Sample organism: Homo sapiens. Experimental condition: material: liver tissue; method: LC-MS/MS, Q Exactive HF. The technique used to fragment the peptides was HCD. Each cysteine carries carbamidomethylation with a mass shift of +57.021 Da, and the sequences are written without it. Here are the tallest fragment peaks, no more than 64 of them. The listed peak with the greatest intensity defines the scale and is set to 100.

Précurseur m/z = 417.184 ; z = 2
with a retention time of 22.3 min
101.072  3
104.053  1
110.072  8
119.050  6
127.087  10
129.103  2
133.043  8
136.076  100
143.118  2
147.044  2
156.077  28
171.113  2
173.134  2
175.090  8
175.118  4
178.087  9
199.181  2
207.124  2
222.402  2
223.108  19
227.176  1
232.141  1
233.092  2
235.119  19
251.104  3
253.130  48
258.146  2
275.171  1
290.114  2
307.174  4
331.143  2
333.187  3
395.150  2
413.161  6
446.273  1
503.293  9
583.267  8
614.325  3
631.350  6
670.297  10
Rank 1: YSGLCPH, high
Calculated mass: 832.3538 Da | Precursor neutral mass: 832.353 Da | Order not fixed by the main ion series: G3-L4
Fragment matches:
156.077: y1
253.130: y2
413.161: y3
583.267: y5
670.297: y6
251.104: b2
235.119: y2-18
395.150: y3-18
233.092: b2-18
290.114: b3-18
223.108: a2
143.118: int(GL-28)
171.113: int(GL)
258.146: int(SGL)
331.143: int(GLC)
110.072: imm. H
133.043: imm. C(cam)
136.076: imm. Y